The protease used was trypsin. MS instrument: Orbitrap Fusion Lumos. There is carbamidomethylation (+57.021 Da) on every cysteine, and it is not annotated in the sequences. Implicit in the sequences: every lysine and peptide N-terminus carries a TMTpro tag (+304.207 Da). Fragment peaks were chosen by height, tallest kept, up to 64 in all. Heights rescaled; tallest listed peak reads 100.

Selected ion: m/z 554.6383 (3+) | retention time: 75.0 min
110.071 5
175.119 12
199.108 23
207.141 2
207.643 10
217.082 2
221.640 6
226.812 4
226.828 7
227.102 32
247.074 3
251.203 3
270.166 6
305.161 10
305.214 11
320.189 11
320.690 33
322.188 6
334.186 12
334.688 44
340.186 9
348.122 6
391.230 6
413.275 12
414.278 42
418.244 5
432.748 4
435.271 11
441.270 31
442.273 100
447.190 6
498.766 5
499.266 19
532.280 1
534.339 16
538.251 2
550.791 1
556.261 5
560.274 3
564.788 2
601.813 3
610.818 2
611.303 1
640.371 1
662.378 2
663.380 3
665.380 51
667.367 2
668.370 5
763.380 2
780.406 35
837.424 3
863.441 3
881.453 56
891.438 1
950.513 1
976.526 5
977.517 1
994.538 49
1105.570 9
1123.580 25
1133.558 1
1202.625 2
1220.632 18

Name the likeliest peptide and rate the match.
HPELTDMVIFR
Reliability: near certain
Other possibilities: nothing close

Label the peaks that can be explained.
442.273 (b1+), 881.453 (y7+), 665.380 (y5+), 994.538 (y8+), 334.688 (b3++), 414.278 (a1+), 780.406 (y6+), 227.102 (int. PE), 1123.580 (y9+), 199.108 (int. PE-CO), 499.266 (b6++), 1220.632 (y10+), 534.339 (y4+), 175.119 (y1+), 435.271 (y3+), 305.214 (whole tag), 305.161 (y2-NH3+), 340.186 (int. PEL), 1105.570 (y9-H2O+), 270.166 (b2++), 221.640 (b1++), 391.230 (b4++), 322.188 (y2+), 348.122 (int. TDM), 447.190 (int. TDMV), 668.370 (b3+), 418.244 (y3-NH3+), 110.071 (immonium H), 556.261 (int. PELTD), 976.526 (y8-H2O+), 432.748 (b5-H2O++), 601.813 (y10-H2O++), 247.074 (int. DM), 863.441 (y7-H2O+), 610.818 (y10++), 217.082 (int. TD), 1202.625 (y10-H2O+), 564.788 (b7++), 763.380 (y6-NH3+), 640.371 (a3+), 977.517 (y8-NH3+)

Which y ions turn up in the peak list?
y1, y2, y3, y4, y5, y6, y7, y8, y9 and y10.